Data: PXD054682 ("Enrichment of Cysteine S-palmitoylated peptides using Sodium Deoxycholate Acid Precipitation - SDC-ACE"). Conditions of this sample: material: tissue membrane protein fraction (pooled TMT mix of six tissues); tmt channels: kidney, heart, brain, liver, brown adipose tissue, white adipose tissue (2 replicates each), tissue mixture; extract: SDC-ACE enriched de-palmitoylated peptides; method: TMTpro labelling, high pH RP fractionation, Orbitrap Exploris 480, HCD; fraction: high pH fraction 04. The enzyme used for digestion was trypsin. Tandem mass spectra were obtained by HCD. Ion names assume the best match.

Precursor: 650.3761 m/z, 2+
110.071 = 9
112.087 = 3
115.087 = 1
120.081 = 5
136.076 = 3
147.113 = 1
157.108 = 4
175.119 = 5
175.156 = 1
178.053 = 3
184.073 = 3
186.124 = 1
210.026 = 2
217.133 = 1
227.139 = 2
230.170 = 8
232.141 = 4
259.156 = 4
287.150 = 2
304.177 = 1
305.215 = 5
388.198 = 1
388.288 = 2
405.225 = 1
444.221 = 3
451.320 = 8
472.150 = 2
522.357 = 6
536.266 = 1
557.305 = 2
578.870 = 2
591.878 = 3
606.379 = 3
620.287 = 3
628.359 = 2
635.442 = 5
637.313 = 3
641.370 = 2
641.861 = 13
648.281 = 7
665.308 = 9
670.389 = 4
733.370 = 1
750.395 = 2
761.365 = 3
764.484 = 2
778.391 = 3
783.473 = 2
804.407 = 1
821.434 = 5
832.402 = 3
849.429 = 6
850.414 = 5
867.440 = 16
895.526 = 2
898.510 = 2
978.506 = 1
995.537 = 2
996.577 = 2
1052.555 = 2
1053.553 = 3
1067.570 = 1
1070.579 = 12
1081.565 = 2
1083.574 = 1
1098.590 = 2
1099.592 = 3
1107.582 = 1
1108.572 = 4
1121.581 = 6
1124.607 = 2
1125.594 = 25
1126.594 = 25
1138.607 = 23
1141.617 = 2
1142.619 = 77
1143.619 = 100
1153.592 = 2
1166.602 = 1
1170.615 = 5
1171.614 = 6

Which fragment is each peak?
451.32 (y1+ +K[+304.2071]); 522.36 (y2+ +A); 635.44 (y3+ +L); 764.48 (y4+ +E); 895.53 (y5+ +M); 996.58 (y6+ +T); 304.18 (b2+ +RF); 405.23 (b3+ +T); 536.27 (b4+ +M); 665.31 (b5+ +E); 778.39 (b6+ +L); 849.43 (b7+ +A); 287.15 (b2-NH3+); 388.20 (b3-NH3+); 648.28 (b5-NH3+); 761.37 (b6-NH3+); 832.40 (b7-NH3+); 637.31 (a5+); 750.40 (a6+); 821.43 (a7+); 641.37 (precursor-H2O++); 641.86 (precursor-NH3++); 112.09 (immonium R-NH3); 120.08 (immonium F); 305.22 (whole tag)

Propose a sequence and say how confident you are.
RFTMELAK[+304.2071] (prob. 99%)